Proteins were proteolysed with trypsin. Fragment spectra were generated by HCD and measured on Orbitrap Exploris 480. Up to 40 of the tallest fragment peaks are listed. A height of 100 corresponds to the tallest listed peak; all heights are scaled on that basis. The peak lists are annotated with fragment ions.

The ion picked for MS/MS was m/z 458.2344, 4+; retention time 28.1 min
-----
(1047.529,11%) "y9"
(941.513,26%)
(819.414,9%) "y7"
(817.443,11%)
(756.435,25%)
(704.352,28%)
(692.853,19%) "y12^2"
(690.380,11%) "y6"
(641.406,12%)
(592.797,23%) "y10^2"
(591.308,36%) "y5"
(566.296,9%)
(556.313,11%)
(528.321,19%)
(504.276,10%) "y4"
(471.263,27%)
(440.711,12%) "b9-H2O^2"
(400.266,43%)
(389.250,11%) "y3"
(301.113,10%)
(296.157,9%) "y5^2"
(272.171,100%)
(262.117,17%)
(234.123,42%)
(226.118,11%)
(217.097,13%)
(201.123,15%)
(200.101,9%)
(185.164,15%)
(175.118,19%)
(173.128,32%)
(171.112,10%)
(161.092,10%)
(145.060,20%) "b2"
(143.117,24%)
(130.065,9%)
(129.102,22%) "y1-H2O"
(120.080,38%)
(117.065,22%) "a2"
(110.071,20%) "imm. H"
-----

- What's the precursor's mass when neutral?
  Evaluating 4 × (m/z − 1.00728) gives 1828.908 Da.

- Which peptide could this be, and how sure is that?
  SGTSISIHDIEVSDNKK
Confidence in the match: almost certain
Lower-ranked matches: none